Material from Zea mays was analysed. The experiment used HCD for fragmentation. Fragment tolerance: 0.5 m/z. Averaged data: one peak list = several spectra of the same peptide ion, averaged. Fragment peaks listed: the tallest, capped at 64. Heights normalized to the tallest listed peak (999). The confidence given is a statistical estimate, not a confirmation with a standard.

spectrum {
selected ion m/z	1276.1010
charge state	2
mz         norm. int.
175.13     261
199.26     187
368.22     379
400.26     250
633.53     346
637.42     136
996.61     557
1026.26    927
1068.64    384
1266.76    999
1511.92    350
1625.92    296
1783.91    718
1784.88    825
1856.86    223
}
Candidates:
1) AGAAETPVAGTDEDAGAAFSETFPLR, very likely, 90%
Modified residues: none
Monoisotopic mass: 2550.1874 Da
Intensity explained: 81%
Cleavages seen: 8 of 25
Stretches of unproven order: A1-E5, P7-A9, G10-T11, D12-D14, A15-A18, F19-E21, T22-L25
Labelled peaks:
175.13 → y1+
368.22 → y3-NH3+
400.26 → b5+
633.53 → y5+
996.61 → y8+
1026.26 → y20++
1266.76 → y12+
1625.92 → y15+
1783.91 → y17+
1784.88 → y17+ isotope